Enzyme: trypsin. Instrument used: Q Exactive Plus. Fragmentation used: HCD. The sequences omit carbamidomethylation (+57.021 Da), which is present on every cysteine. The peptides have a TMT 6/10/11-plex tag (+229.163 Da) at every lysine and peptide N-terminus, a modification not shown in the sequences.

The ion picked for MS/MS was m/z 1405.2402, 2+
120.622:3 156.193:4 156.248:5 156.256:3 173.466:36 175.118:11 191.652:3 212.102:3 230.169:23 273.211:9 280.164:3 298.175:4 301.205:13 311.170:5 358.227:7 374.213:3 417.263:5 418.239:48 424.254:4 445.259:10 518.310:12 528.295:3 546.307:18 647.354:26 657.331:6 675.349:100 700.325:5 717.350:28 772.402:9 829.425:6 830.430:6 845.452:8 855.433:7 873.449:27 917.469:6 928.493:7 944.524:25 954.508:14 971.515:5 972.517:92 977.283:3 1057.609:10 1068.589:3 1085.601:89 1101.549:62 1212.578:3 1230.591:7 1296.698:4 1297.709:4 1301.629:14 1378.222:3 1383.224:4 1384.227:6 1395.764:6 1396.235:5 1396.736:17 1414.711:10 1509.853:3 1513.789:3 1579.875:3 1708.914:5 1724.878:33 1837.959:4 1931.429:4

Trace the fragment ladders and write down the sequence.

The 2+ precursor ion, m/z 1405.2402, has neutral mass 2808.466 Da.

With water plus a proton (19.018) as the starting point, the y ladder from the C-terminus reads:
y1 175.118: +156.100 = R
y 418.239: +243.121 = possibly R + S
y 717.350: +299.111 = an unassigned stretch
y 830.430: +113.080 = L/I
y 917.469: +87.039 = S
y 1101.549: +184.080 = possibly P + S
y 1230.591: +129.042 = E
y 1301.629: +71.038 = A
y 1414.711: +113.082 = L/I
y 1513.789: +99.078 = V
y 1724.878: +211.089 = possibly N + P
y 1837.959: +113.081 = L/I
Between the last y ion and the whole peptide (MH+): 971.51 = an unassigned stretch

b series, N-terminal residue first, counted from a proton (1.007):
b1 301.205: +300.198 = A with the terminal +229.16
b2 358.227: +57.022 = G
b3 445.259: +87.032 = S
b4 546.307: +101.048 = T
b5 675.349: +129.042 = E
b6 772.402: +97.053 = P
b7 873.449: +101.047 = T
b8 972.517: +99.068 = V
b9 1085.601: +113.084 = L/I
b11 1296.698: +211.097 = possibly N + P
b12 1395.764: +99.066 = V
b14 1579.875: +184.111 = possibly A + L/I
b15 1708.914: +129.039 = E

So far the sequence reads AGSTEPTVL{211.097}VLAE{184.080}SL{299.111}{243.121}R, with masses in place of the unread parts. L stands for leucine or isoleucine, which have the same mass.

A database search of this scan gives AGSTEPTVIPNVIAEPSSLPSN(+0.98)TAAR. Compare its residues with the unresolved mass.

211.097 Da is PN, whose residues add up to 211.096.
184.080 Da is PS, whose residues add up to 184.085.
299.111 Da is PSN(+0.98), whose residues add up to 299.112.
243.121 Da is TAA, whose residues add up to 243.122.
The peptide's calculated mass is 2808.471 Da.

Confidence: almost certain, 99%
Labelled peaks: [(175.118, "y1"), (418.239, "y4"), (717.350, "y7"), (830.430, "y8"), (917.469, "y9"), (1101.549, "y11"), (1230.591, "y12"), (1301.629, "y13"), (1414.711, "y14"), (1513.789, "y15"), (1724.878, "y17"), (1837.959, "y18"), (301.205, "b1"), (358.227, "b2"), (445.259, "b3"), (546.307, "b4"), (675.349, "b5"), (772.402, "b6"), (873.449, "b7"), (972.517, "b8"), (1085.601, "b9"), (1296.698, "b11"), (1395.764, "b12"), (1579.875, "b14"), (1708.914, "b15"), (700.325, "y7-NH3"), (1212.578, "y12-H2O"), (528.295, "b4-H2O"), (855.433, "b7-H2O"), (954.508, "b8-H2O"), (273.211, "a1"), (417.263, "a3"), (518.310, "a4"), (647.354, "a5"), (845.452, "a7"), (944.524, "a8"), (1057.609, "a9"), (1396.235, "p-H2O++"), (1396.736, "p-NH3++"), (212.102, "PN internal"), (280.164, "PTV-H2O internal"), (298.175, "PTV internal"), (311.170, "PNV internal"), (424.254, "VIPN internal"), (230.169, "intact tag"), (1297.709, "b11 isotope")]